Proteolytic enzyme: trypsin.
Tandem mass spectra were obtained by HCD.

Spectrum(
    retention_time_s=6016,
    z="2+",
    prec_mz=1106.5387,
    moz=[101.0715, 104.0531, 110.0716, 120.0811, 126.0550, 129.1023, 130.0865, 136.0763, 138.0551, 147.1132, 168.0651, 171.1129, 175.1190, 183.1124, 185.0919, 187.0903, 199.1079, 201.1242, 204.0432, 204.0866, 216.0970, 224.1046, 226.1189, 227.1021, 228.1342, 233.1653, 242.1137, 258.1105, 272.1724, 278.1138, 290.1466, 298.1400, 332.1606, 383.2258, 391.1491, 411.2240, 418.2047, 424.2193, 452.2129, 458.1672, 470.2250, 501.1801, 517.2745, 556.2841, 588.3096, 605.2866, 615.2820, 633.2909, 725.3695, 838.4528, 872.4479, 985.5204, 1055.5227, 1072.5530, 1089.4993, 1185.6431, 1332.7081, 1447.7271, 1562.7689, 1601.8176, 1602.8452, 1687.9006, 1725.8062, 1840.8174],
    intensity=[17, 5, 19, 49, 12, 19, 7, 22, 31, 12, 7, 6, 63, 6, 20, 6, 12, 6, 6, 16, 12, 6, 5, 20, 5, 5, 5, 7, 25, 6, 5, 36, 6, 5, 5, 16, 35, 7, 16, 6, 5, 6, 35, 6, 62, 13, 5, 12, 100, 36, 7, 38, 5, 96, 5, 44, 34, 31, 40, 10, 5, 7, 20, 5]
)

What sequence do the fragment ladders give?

The neutral mass of the precursor (m/z 1106.5387, 2+) is 2211.063 Da.

Start at 19.018 (water plus a proton) and follow the y series from the C-terminus:
y1 175.1190: +156.1012 = R
y2 290.1466: +115.0276 = D
y3 418.2047: +128.0581 = Q
y4 517.2745: +99.0698 = V
y5 588.3096: +71.0351 = A
y6 725.3695: +137.0599 = H
y7 838.4528: +113.0833 = L/I
y8 985.5204: +147.0676 = F
y9 1072.5530: +87.0326 = S
y10 1185.6431: +113.0901 = L/I
y11 1332.7081: +147.0650 = F
y12 1447.7271: +115.0190 = D
y13 1562.7689: +115.0418 = D
Taking the last y ion from MH+ leaves 649.30 = a gap (residues unknown)

From these steps alone: <649.30>DDFLSFLHAVQDR. Leu and Ile weigh the same, so both are written L.

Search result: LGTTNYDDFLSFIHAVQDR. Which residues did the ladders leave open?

LGTTNY accounts for the 649.30 gap (calc. 649.307).
The peptide's calculated mass is 2211.060 Da.

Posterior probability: 0.99
Peak assignments:
101.0715,immonium Q
110.0716,immonium H
120.0811,immonium F
136.0763,immonium Y
171.1129,b2
175.1190,y1
183.1124,internal LS-H2O
201.1242,internal LS
216.0970,internal TN
228.1342,internal VQ
278.1138,internal NY
290.1466,y2
418.2047,y3
470.2250,b5-NH3
517.2745,y4
588.3096,y5
633.2909,b6-NH3
725.3695,y6
838.4528,y7
985.5204,y8
1055.5227,y9-NH3
1072.5530,y9
1185.6431,y10
1332.7081,y11
1447.7271,y12
1562.7689,y13